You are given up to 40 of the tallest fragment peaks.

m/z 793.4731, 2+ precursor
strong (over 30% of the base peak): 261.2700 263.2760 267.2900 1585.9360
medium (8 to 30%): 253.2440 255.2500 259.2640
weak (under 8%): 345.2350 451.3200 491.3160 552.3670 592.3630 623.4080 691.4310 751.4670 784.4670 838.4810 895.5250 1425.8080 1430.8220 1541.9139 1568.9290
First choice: [TMTpro]-SVTVGSQATK[TMTpro]
Estimated probability: 90%
Other possibilities: none
Formula: C56[13C]14H122N14[15N]4O22; Calculated monoisotopic mass: 1584.9332 Da; Cleavages seen: 7 of 9; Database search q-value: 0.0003; Termini: one end was not made by the enzyme; Stretches of unproven order: S1-V2, G5-S6
Peaks accounted for: y1 +K[TMTpro] 451.3200; y2 +T 552.3670; y3 +A 623.4080; y4 +Q 751.4670; y6 +GS 895.5250; b2 +[TMTpro]-SV 491.3160; b3 +T 592.3630; b4 +V 691.4310; parent-H2O²⁺ 784.4670; parent 1585.9360

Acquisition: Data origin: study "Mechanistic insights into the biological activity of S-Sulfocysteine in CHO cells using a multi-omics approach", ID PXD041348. The sample comes from Cricetulus griseus. Sample conditions: run type: fraction series; strain: CHO-K1 GS; material: cells; extract: tryptic peptides, high pH reversed-phase fraction; fraction: fraction 3. Proteins were cut into peptides with trypsin. The spectra were recorded on timsTOF Pro.